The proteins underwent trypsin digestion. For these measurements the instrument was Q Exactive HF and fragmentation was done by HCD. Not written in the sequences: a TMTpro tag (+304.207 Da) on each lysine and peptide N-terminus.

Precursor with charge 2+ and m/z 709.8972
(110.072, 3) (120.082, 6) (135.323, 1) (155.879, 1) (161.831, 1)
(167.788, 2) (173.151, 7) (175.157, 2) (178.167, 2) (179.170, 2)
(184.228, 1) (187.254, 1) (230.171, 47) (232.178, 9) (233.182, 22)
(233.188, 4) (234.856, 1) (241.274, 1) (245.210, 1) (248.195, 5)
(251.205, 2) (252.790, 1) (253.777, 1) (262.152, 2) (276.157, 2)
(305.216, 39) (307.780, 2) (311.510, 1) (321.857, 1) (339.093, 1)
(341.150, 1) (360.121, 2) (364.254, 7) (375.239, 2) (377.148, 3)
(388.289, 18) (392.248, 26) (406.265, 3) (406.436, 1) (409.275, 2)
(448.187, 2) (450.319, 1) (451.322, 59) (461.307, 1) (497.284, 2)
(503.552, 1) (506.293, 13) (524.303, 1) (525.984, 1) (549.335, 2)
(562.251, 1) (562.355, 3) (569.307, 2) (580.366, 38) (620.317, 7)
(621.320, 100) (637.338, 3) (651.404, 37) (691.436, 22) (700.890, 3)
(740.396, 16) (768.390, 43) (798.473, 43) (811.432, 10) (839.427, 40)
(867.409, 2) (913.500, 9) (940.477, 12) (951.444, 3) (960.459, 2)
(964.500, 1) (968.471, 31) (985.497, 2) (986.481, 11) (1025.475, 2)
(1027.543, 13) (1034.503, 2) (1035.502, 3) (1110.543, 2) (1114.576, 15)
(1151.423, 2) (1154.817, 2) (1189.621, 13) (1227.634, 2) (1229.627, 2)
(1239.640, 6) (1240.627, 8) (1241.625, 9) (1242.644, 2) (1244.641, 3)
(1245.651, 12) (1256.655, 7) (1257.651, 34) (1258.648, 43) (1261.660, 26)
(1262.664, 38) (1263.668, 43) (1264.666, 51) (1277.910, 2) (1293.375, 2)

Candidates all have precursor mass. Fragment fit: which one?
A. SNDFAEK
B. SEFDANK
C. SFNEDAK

A, peptide SNDFAEK.

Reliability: 0.99
Fragment ions: b3 (621.32), y1 (451.32), b4 (768.39), y4 (798.47), b5 (839.43), tag ion (305.22), y2 (580.37), y3 (651.40), b6 (968.47), b1 (392.25), a4 (740.40), y6 (1027.54), b2 (506.29), a6 (940.48), a5 (811.43), y5 (913.50), a1 (364.25), immonium F (120.08), y2-H2O (562.36), b6-NH3 (951.44), prec-H2O(2+) (700.89), NDF internal (377.15), NDFA internal (448.19)